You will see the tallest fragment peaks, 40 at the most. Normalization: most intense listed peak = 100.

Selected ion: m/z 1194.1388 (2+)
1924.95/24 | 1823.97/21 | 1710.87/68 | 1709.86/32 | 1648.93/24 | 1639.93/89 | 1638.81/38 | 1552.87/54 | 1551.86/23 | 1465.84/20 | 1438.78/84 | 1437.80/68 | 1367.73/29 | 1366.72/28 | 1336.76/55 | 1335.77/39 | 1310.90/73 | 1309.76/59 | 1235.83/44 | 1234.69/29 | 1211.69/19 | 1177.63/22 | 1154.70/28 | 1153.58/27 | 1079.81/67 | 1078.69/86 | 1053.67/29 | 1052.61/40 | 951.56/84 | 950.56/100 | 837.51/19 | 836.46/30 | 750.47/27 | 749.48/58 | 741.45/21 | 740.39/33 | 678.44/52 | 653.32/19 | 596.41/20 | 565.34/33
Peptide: [TMT6plex]-SFTLASSETGVGAPISGPGIPGR [0.99]
PTMs: a TMT 6/10/11-plex tag on the N-terminus; Molecular formula: C102[13C]4H172N27[15N]O34; Precursor mass error: -2.7 ppm; Source protein: Chitinase-3-like protein 1 (CHI3L1, P36222); Species: Homo sapiens
Assigned peaks: 596.41 -> y(6), 653.32 -> y(7) +G, 740.39 -> y(8) +S, 950.56 -> y(10) +PI, 1078.69 -> y(12) +GA, 1177.63 -> y(13) +V, 1234.69 -> y(14) +G, 1335.77 -> y(15) +T, 1551.86 -> y(17) +SE, 1638.81 -> y(18) +S, 1709.86 -> y(19) +A, 565.34 -> b(3) +[TMT6plex]-SFT, 678.44 -> b(4) +L, 749.48 -> b(5) +A, 836.46 -> b(6) +S, 1052.61 -> b(8) +SE, 1153.58 -> b(9) +T, 1309.76 -> b(11) +GV, 1366.72 -> b(12) +G, 1437.80 -> b(13) +A, 741.45 -> y(8) M+1, 750.47 -> b(5) M+1, 837.51 -> b(6) M+1, 1053.67 -> b(8) M+1, 1079.81 -> y(12) M+1, 1367.73 -> b(12) M+1

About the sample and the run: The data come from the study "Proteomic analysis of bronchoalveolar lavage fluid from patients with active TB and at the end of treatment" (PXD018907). Organism: Homo sapiens. Sample conditions: material: bronchoalveolar lavage fluid supernatant; mixed groups: active TB pretreatment and end of treatment in one TMT set; extract: albumin and IgG depleted, C18 StageTip fractionated peptides; fraction: fraction 6. Enzymatic digestion was performed using trypsin. Spectra were recorded on Orbitrap Fusion Lumos using CID fragmentation. Fragments were measured at unit resolution, so match them within 0.5 m/z.